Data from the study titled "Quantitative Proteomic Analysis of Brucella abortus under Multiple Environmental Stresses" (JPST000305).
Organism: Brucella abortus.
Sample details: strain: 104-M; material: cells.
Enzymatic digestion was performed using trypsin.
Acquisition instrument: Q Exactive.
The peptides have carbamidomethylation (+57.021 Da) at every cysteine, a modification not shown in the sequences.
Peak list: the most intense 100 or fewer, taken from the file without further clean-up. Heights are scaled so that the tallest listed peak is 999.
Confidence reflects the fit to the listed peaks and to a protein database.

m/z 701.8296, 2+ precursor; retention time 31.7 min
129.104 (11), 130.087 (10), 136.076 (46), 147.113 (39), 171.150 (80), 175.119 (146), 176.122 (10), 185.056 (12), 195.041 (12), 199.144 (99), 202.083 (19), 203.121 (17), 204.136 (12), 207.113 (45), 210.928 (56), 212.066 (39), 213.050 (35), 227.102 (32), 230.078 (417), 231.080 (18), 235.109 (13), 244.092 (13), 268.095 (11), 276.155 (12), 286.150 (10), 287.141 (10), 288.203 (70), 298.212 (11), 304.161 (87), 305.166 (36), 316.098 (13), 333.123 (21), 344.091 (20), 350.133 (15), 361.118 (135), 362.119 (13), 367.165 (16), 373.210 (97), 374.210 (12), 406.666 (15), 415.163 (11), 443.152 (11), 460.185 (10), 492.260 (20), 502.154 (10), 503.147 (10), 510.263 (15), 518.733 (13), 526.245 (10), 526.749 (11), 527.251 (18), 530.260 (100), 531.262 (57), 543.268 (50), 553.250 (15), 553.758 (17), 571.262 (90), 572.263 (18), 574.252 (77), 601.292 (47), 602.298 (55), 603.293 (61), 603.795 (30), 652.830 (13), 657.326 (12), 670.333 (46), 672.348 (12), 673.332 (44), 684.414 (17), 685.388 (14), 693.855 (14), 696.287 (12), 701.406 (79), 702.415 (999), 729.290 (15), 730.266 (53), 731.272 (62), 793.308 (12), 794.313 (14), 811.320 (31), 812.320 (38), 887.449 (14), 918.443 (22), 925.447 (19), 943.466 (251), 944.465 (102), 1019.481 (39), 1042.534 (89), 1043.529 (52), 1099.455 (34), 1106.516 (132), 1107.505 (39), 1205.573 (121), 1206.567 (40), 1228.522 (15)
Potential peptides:
* DNMVGTQFHPEK (99%)
Mods: none; Bond coverage: 8 of 11; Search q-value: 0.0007; From protein: Imidazole glycerol phosphate synthase subunit HisH (hisH, Q57AH5); Position in protein: 188-199; Protein's organism: Brucella abortus; Measured neutral mass: 1401.645 Da; Order taken from the database: D1-N2, G5-Q7
Fragment annotation: 129.104 -> y1-H2O | 130.087 -> y1-NH3 | 147.113 -> y1 | 202.083 -> a2 | 212.066 -> b2-H2O | 213.050 -> b2-NH3 | 230.078 -> b2 | 231.080 -> b2 iso1 | 276.155 -> y2 | 333.123 -> a3 | 344.091 -> b3-NH3 | 361.118 -> b3 | 362.119 -> b3 iso1 | 373.210 -> y3 | 374.210 -> y3 iso1 | 443.152 -> b4-NH3 | 460.185 -> b4 | 492.260 -> y4-H2O | 510.263 -> y4 | 657.326 -> y5 | 729.290 -> b7-NH3 | 925.447 -> y8-H2O | 943.466 -> y8 | 944.465 -> y8 iso1 | 1042.534 -> y9 | 1043.529 -> y9 iso1